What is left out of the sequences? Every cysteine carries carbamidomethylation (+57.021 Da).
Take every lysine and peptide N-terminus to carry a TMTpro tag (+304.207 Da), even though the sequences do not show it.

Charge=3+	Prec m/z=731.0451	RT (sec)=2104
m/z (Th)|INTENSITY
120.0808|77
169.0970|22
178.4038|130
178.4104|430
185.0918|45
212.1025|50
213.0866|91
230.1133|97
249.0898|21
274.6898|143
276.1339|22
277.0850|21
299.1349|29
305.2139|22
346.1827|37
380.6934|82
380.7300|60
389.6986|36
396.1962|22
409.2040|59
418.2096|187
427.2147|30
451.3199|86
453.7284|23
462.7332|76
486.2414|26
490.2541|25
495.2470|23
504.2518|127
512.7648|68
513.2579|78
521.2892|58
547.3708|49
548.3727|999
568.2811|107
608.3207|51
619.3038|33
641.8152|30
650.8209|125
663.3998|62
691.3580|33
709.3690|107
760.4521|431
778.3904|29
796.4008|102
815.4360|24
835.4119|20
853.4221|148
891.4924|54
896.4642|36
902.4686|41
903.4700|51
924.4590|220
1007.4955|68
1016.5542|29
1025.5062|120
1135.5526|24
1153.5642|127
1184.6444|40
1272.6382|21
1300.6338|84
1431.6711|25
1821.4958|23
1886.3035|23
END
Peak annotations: 451.3199 y1 +K; 548.3727 y2 +P; 274.6898 y2^2; 663.3998 y3 +D; 760.4521 y4 +P; 380.7300 y4^2; 891.4924 y5 +M; 521.2892 b2 +SE; 608.3207 b3 +S; 709.3690 b4 +T; 796.4008 b5 +S; 853.4221 b6 +G; 924.4590 b7 +A; 1025.5062 b8 +T; 1153.5642 b9 +Q; 1300.6338 b10 +F; 1431.6711 b11 +M; 691.3580 b4-H2O; 778.3904 b5-H2O; 835.4119 b6-H2O; 1007.4955 b8-H2O; 1135.5526 b9-H2O; 896.4642 a7; 1272.6382 a10; 185.0918 int. PD-CO; 212.1025 int. TQ-H2O; 213.0866 int. PD; 230.1133 int. TQ; 276.1339 int. QF; 120.0808 Imm-F; 305.2139 intact tag
Sequence: SESTSGATQFMPDPK, 0.99
PTMs: only the fixed ones | Chemical formula: C82[13C]14H153N19[15N]4O32S | Monoisotopic mass: 2190.1124 Da | Precursor mass error: +0.5 ppm | Bond coverage: 13 of 14 | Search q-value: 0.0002 | Organism: Homo sapiens | Order taken from the database: S1-E2

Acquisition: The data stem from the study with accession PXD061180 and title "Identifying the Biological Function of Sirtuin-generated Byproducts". The sample originates from Homo sapiens. Recorded for this sample: strain: HCT116; material: cell lysate; extract: soluble fraction after 48-58 °C heat gradient; multiplexed treatments: water control, O-acetyl-ADP-ribose, ADP-ribose, nicotinamide, NAD, AMP (1 mM each). enzyme=trypsin. Note that the data were acquired on Orbitrap Fusion Lumos with HCD fragmentation.